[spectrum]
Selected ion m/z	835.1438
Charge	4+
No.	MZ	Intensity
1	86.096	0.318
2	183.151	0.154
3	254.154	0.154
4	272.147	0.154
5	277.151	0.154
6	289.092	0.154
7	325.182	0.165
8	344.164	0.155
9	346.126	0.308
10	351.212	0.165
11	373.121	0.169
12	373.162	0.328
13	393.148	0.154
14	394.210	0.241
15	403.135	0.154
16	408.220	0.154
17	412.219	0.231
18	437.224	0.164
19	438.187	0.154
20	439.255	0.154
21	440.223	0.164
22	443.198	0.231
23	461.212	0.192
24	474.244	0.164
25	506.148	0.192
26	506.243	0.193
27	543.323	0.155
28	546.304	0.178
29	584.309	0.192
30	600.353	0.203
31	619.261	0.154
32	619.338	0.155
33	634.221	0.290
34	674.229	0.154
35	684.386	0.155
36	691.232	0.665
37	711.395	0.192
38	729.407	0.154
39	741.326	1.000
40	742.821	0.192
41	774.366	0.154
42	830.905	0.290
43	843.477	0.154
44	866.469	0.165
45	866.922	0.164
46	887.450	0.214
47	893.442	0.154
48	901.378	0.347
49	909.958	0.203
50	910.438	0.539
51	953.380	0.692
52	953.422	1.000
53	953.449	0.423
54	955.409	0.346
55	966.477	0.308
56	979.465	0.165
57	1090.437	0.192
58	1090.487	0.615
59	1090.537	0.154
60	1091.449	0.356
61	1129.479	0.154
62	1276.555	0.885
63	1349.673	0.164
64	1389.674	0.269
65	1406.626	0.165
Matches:
- C[+57.0215]QGC[+57.0215]QGPILDNYISALSALWHPDC[+57.0215]FVC[+57.0215]R (confidence 0.99)
Chemical formula: C144H217N41O43S4; Precursor error: +15.7 ppm; Bond coverage: 16 of 27; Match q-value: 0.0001; Protein: Transforming growth factor beta-1-induced transcript 1 protein (TGFB1I1, O43294); Location: 346-373; Protein's organism: Homo sapiens; Observed mass: 3336.546 Da
Matched peaks: y5 (741.326), y7 (953.380), y8 (1090.437), y9 (1276.555), y10 (1389.674), y12++ (774.366), y13++ (830.905), y15++ (909.958), y16++ (966.477), b2 (289.092), b3 (346.126), b4 (506.148), b5 (634.221), b6 (691.232), b8 (901.378), b10 (1129.479), b12 (1406.626), b6-NH3 (674.229), internal-PDC[+57.0215] (373.121), internal-DNY (393.148), internal-PILD (439.255), internal-PDC[+57.0215]FV (619.261), immonium L/I (86.096)

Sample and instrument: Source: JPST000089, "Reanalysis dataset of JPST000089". This one is from Homo sapiens. Peptides were identified with three search engines combined by a search-engine-independent score at 1% false discovery rate. Runs appear to be repeated analyses of one cell line without experimental groups. The protease used was trypsin. The measurements were made on TripleTOF 5600.